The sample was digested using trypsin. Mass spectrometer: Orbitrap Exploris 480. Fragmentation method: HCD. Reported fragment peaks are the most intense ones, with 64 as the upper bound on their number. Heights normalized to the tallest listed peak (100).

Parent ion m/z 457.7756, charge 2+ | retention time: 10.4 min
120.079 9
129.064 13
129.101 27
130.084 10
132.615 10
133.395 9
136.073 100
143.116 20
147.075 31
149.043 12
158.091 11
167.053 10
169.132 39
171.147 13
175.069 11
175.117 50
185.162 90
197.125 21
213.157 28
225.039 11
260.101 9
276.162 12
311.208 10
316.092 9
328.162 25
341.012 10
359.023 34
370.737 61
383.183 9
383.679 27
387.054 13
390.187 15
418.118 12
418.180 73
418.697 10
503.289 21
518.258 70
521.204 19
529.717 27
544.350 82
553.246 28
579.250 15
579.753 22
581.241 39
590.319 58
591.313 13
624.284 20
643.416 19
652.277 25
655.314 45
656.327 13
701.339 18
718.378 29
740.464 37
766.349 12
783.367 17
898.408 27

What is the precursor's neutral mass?
The neutral mass is 913.537 Da, from (m/z − 1.00728) × 2.

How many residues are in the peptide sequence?
Residues: 9.

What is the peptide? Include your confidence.
SSPVGAIKR (strong, 95%)

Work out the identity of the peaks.
147.075 -> a2, 158.091 -> y1-NH3, 175.069 -> b2, 175.117 -> y1, 370.737 -> y7²⁺, 544.350 -> y5, 643.416 -> y6, 740.464 -> y7

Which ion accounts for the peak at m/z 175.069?
The ion at m/z 175.069 is b2, corresponding to the first 2 residues (SS), charge 1+.

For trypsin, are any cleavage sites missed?
After K8; 1 in total.

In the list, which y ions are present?
y1, y5, y6 and y7.

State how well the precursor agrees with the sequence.
The theoretical value, m/z 457.7745, yields a relative error of +2.3 ppm.